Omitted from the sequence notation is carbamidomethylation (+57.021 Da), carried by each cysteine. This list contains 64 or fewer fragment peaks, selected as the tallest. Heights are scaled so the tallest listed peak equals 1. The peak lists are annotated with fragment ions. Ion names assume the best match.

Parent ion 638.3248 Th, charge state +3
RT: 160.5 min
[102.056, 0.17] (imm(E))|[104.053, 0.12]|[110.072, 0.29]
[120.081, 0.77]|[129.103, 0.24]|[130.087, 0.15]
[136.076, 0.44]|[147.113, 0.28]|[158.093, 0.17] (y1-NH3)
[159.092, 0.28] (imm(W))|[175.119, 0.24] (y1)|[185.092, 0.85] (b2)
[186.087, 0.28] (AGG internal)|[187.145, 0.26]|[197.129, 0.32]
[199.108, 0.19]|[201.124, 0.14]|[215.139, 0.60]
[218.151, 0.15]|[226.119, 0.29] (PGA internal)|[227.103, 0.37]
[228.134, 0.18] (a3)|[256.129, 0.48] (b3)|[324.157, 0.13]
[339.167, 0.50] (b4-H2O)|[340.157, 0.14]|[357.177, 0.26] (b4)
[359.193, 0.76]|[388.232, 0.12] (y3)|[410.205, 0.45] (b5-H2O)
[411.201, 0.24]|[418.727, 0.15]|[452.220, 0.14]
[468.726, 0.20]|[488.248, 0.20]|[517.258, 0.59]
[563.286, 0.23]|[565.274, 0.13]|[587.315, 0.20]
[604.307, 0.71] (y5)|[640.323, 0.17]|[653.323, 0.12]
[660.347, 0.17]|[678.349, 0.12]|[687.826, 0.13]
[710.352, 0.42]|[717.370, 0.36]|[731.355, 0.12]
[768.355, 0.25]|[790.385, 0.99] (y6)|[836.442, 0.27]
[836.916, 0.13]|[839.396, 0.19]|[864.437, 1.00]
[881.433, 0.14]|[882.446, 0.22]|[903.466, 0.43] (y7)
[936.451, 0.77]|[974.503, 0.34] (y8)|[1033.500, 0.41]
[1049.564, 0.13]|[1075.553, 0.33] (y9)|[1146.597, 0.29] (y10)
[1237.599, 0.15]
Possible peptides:
1) (+42.01)-AAATAGGPGAATALWSEVNR: 0.99
Chemical formula: C82H129N25O28 | Monoisotopic mass: 1911.9439 Da | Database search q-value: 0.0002 | Order not shown by the fragments: A1-A2, A5-A10, S16-E17, V18-N19
Probable second peptide in the scan: EIANLHGFPPEFGFPDK/3 at m/z 638.98, with y1 147.113, y3 359.193, y5 563.286, y6 710.352, y7 839.396, b8 882.446, y8 936.451, y9 1033.500

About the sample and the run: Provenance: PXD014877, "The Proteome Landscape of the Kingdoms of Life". Automated in-StageTip (PreOmics iST) lysis, reduction and alkylation at 95 °C, trypsin/LysC digestion; eukaryotic peptides fractionated into 8 high-pH reversed-phase fractions; nanoLC on uPAC micropillar columns, label-free DDA on Q Exactive HF-X. Sample details: organism: Gallus gallus; fraction: high-pH fraction 7. Protease: trypsin. Fragment ions were generated by HCD.